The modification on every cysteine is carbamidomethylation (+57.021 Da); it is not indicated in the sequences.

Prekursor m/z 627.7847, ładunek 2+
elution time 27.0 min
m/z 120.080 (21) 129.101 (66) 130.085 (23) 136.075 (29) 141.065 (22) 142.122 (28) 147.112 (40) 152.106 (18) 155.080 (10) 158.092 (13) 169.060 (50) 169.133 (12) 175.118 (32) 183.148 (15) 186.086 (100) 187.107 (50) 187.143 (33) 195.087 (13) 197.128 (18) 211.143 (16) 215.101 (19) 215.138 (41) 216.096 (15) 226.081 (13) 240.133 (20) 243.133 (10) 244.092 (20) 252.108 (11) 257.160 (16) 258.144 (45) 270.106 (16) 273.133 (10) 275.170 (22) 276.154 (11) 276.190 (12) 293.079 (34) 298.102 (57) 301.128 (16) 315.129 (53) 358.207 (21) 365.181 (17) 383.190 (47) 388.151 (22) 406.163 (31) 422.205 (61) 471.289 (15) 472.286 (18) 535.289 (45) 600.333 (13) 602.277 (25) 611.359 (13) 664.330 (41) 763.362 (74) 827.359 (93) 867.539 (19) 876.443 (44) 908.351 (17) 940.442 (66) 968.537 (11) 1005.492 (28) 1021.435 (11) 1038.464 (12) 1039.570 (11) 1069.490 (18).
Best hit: ANELM(diox)ELM(ox)QK (prob. 90%)
Formula: C50H87N13O20S2
Error: -6.6 ppm
Cleavages seen: 8 of 9
Source protein: Cystathionine gamma-synthase (Fjoh_2131, A5FI08)
Protein's organism: Flavobacterium johnsoniae
Neutral mass: 1253.555 Da
Residues whose order the peaks leave open: A1-N2
Labelled peaks: 186.086 b2+, 827.359 y6+, 763.362 y6-CH4SO+, 940.442 y7+, 129.101 y1-H2O+, 422.205 y3+, 298.102 b3-NH3+, 315.129 b3+, 169.060 b2-NH3+, 535.289 y4+, 258.144 y2-NH3+, 876.443 y7-CH4SO+, 664.330 y5+, 147.112 y1+, 406.163 int(ELM(diox)), 1005.492 y8-CH4SO+, 130.085 y1-NH3+, 275.170 y2+, 388.151 int(ELM(diox)-H2O), 358.207 y3-CH4SO+, 1069.490 y8+, 257.160 y2-H2O+, 471.289 y4-CH4SO+, 600.333 y5-CH4SO+, 158.092 a2+

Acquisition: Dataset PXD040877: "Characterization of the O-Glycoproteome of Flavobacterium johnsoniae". Origin (species): Flavobacterium johnsoniae UW101. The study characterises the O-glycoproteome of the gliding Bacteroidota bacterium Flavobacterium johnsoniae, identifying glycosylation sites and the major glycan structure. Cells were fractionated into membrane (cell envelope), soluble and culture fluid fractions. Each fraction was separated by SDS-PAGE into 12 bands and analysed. Experimental condition: strain: UW101; material: soluble fraction; extract: SDS-PAGE gel bands, trypsin digest. Proteins were subjected to digestion with trypsin. Acquired on Orbitrap Fusion Lumos.